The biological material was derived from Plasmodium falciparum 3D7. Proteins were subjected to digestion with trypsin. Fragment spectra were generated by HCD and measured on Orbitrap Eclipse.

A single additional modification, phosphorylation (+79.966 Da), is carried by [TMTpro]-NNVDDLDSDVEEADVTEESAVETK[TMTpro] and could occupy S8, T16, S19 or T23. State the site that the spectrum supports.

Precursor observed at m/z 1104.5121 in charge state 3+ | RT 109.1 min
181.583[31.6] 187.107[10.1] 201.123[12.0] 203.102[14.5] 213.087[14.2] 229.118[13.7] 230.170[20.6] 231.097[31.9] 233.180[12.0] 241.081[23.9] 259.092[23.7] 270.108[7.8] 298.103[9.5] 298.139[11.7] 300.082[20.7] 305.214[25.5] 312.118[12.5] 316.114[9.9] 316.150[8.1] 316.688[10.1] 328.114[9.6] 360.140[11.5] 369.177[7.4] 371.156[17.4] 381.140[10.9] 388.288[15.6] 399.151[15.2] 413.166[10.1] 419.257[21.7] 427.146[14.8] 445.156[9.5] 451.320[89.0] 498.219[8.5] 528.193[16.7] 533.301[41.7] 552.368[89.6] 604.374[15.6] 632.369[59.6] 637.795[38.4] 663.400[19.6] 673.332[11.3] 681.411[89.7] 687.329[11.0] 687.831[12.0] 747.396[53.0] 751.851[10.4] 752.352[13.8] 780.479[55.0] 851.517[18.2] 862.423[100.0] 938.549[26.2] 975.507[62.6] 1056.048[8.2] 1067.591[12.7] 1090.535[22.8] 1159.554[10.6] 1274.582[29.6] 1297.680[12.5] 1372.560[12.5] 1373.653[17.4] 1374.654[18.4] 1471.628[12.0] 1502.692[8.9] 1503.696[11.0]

y9 at 1297.680, b9 at 1372.560 and b10 at 1471.628 can be matched with the modification on S8, but not with it on T16. Ion evidence (y6 at 938.549, y7 at 1067.591 and y9 at 1297.680) fits S8, not S19. y2 at 552.368, y3 at 681.411 and y4 at 780.479 can be matched with the modification on S8, but not with it on T23. Modified at S8: [TMTpro]-NNVDDLDS[Phospho]DVEEADVTEESAVETK[TMTpro].

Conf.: 0.99
What each peak is: 451.320: y1, 552.368: y2, 681.411: y3, 780.479: y4, 851.517: y5, 938.549: y6, 1067.591: y7, 1297.680: y9, 419.257: b1, 533.301: b2, 632.369: b3, 747.396: b4, 862.423: b5, 975.507: b6, 1090.535: b7, 1372.560: b9, 1471.628: b10, 663.400: y3-H2O, 1159.554: b8-H3PO4, 1274.582: b9-H3PO4, 1373.653: b10-H3PO4, 1502.692: b11-H3PO4, 604.374: a3, 201.123: int VT, 203.102: int TE-CO, 213.087: int TE-H2O, 229.118: int DL, 231.097: int TE, 241.081: int EE-H2O, 259.092: int EE, 298.103: int EAD-H2O, 298.139: int DVT-H2O, 316.114: int EAD, 316.150: int DVT, 360.140: int TEE, 445.156: int EEAD, 305.214: tag ion, 1374.654: b10-H3PO4 isotope, 1503.696: b11-H3PO4 isotope